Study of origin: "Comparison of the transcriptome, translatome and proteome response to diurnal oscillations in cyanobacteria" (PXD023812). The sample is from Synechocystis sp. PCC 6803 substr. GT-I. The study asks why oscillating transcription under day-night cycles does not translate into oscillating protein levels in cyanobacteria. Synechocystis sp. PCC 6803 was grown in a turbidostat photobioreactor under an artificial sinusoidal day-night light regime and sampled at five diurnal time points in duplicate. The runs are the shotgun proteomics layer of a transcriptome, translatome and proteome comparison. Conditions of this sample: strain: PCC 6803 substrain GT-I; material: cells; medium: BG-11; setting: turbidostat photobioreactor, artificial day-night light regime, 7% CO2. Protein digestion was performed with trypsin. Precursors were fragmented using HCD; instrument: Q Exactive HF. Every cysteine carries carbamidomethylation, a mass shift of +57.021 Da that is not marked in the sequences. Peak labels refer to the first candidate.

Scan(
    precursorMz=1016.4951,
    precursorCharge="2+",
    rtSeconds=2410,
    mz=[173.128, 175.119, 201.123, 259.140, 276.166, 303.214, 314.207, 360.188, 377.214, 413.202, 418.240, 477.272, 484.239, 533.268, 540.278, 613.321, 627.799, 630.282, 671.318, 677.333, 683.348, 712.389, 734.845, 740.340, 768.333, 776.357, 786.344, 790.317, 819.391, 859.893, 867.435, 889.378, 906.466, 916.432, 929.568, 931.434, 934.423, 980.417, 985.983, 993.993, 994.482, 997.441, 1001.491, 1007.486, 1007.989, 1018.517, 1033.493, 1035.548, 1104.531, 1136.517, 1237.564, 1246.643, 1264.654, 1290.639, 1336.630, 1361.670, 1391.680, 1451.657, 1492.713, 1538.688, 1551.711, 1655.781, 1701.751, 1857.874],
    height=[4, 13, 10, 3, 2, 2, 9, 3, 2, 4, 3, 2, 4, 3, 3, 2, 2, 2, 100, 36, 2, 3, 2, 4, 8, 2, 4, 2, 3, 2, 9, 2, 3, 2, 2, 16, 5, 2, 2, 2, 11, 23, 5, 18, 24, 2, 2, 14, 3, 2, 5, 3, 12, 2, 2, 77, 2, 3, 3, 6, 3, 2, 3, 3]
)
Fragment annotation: 175.119 [y1 +R] | 276.166 [y2 +T] | 377.214 [y3 +T] | 540.278 [y4 +Y] | 671.318 [y5 +M] | 786.344 [y6 +N(deam)] | 997.441 [y9 +PGG] | 627.799 [y11 2+ +TR] | 677.333 [y12 2+ +V] | 734.845 [y13 2+ +D] | 859.893 [y15 2+ +YS] | 916.432 [y16 2+ +L] | 201.123 [b2 +SL] | 314.207 [b3 +L] | 477.272 [b4 +Y] | 1035.548 [b9] | 1246.643 [b12 +PGG] | 1361.670 [b13 +N(deam)] | 1492.713 [b14 +M] | 1655.781 [b15 +Y] | 1857.874 [b17 +TT] | 259.140 [y2-NH3] | 360.188 [y3-NH3] | 768.333 [y6-H2O] | 980.417 [y9-NH3] | 1136.517 [y10-NH3] | 1237.564 [y11-NH3] | 1336.630 [y12-NH3] | 1451.657 [y13-NH3] | 1538.688 [y14-NH3] | 1701.751 [y15-NH3] | 1018.517 [b9-NH3] | 819.391 [b15-H2O 2+] | 173.128 [a2] | 1007.486 [precursor-H2O 2+] | 1007.989 [precursor-NH3 2+]
Proposed peptide: SLLYSDVTRPGGN(deam)MYTTR
Confidence in the match: 99%
Not ruled out: none
PTMs: deamidation on N13
Elemental formula: C87H138N24O30S
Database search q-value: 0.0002
Precursor neutral mass: 2030.976 Da